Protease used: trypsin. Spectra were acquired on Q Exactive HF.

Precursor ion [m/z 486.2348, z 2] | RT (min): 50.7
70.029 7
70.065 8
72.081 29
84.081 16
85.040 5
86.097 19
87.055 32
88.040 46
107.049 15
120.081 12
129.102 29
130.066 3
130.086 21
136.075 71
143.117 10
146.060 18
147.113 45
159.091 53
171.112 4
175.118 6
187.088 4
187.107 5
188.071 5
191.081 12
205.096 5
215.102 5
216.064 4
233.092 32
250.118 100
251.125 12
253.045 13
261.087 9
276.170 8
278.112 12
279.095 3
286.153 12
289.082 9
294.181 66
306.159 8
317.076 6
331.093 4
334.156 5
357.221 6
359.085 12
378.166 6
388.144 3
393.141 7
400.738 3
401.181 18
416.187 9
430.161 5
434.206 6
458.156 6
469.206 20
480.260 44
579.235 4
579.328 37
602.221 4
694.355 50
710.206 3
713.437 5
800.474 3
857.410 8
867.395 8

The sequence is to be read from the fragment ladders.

Precursor (2+) at m/z 486.2348: neutral mass 970.455 Da.

Beginning at water plus a proton (19.018), read the y ions from the C-terminus:
y1 147.113: +128.095 = K
y2 294.181: +147.068 = F
y3 480.260: +186.079 = W
y4 579.328: +99.068 = V
y5 694.355: +115.027 = D
y6 857.410: +163.055 = Y
How far from the last y ion to MH+? 114.05 = N

b series, read from the N-terminus, beginning at a proton (1.007):
b2 278.112: +277.105 = perhaps N + Y (order unknown)
b3 393.141: +115.029 = D

With a calculated mass of 970.455 Da, NYDVWFK is the matched peptide.

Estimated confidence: 0.99
Marked peaks:
ion	m/z
V immonium	72.081
K-NH3 immonium	84.081
a1	87.055
D immonium	88.040
F immonium	120.081
y1-H2O	129.102
y1-NH3	130.086
Y immonium	136.075
y1	147.113
W immonium	159.091
DV-CO internal	187.107
DV internal	215.102
a2	250.118
b2-NH3	261.087
y2-H2O	276.170
b2	278.112
YD internal	279.095
VW internal	286.153
y2	294.181
WF-CO internal	306.159
WF internal	334.156
YDV internal	378.166
b3	393.141
DVW internal	401.181
y3	480.260
y4	579.328
y5	694.355
y6	857.410